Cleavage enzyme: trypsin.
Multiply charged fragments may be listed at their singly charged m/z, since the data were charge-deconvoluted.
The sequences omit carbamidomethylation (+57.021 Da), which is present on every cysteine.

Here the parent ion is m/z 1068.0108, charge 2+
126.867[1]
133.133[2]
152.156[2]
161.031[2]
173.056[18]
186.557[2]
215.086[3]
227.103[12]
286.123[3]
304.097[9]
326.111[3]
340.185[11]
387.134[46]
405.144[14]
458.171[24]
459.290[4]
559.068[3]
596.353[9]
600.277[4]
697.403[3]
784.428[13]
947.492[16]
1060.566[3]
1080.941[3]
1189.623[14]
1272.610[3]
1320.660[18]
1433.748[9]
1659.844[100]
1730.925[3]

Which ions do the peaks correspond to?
{"y14": 1659.844, "b3-H2O": 387.134, "b4-H2O": 458.171, "b1": 173.056, "y11": 1320.660, "y8": 947.492, "y10": 1189.623, "b3": 405.144, "y7": 784.428, "int. PE": 227.103, "int. PEL": 340.185, "y5": 596.353, "y12": 1433.748, "b2": 304.097, "y4": 459.290, "y9": 1060.566, "y6": 697.403}

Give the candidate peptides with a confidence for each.
[Carbamyl]-EMTAPELMELYSTHAQLK (highly likely, 90%)

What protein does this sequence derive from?
Phenylalanine--tRNA ligase beta subunit (SFRICE_016625, A0A2H1X2X4, Spodoptera frugiperda), residues 190 to 207 (other genes whose proteins hold it: 2).

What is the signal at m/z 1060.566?
The peak at m/z 1060.566 is assigned to y9, which represents the last 9 residues (LYSTHAQLK), charge 1+.

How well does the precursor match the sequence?
The error is -0.2 ppm, given a calculated m/z of 1068.0110.

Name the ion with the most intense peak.
The peak at m/z 1659.844 belongs to y14, i.e. the last 14 residues (PELMELYSTHAQLK), charge 1+.